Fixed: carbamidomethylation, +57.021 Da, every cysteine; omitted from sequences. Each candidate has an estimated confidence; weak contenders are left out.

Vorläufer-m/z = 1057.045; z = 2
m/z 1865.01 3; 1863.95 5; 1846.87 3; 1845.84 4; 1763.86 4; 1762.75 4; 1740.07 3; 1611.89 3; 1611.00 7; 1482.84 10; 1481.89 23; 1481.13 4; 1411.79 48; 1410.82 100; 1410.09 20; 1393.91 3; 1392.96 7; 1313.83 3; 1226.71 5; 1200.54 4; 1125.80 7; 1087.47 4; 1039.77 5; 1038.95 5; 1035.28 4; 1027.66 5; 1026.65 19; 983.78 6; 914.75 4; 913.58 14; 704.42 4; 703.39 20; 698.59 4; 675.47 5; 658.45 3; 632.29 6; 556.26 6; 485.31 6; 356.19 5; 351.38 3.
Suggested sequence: FPEEEAPSTVLSQSLFTPK(+6.02)
Confidence: 99%
Theoretical neutral mass: 2112.0722 Da
Matched intensity: 85%
Source protein: Dolichyl-diphosphooligosaccharide--protein glycosyltransferase subunit 2 (Rpn2, Q9DBG6)
Position in protein: 505-523
Measured neutral mass: 2112.075 Da
Assigned peaks:
| m/z | ion |
|---|---|
| 1410.82 | y13+ |
| 1411.79 | y13+ iso1 |
| 1481.89 | y14+ |
| 703.39 | b6+ |
| 1026.65 | y9+ |
| 913.58 | y8+ |
| 1482.84 | y14+ iso1 |
| 1125.80 | y10+ |
| 1392.96 | y13-H2O+ |
| 1611.00 | y15+ |
| 983.78 | y18++ |
| 632.29 | b5+ |
| 485.31 | b4-H2O+ |
| 356.19 | b3-H2O+ |
| 1027.66 | y9+ iso1 |
| 1863.95 | b17+ |
| 675.47 | a6+ |
| 1226.71 | y11+ |
| 704.42 | b6+ iso1 |
| 1200.54 | b11+ |
| 1087.47 | b10+ |
| 698.59 | y6+ |
| 914.75 | y8+ iso1 |
| 1845.84 | b17-H2O+ |
| 1611.89 | y15+ iso1 |
| 1740.07 | y16+ |
| 1313.83 | y12+ |
| 1865.01 | b17+ iso1 |
| 351.38 | y3+ |

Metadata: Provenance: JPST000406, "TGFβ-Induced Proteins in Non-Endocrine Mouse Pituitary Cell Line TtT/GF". The specimen is from Mus musculus. Sample conditions: strain: TtT/GF; material: cultured cells; silac mix: vehicle (light) and TGFβ (heavy); fraction: fraction 3. Enzymatic digestion was performed using trypsin. Spectrometer: LTQ Orbitrap. Fragment m/z values are accurate only to about 0.5.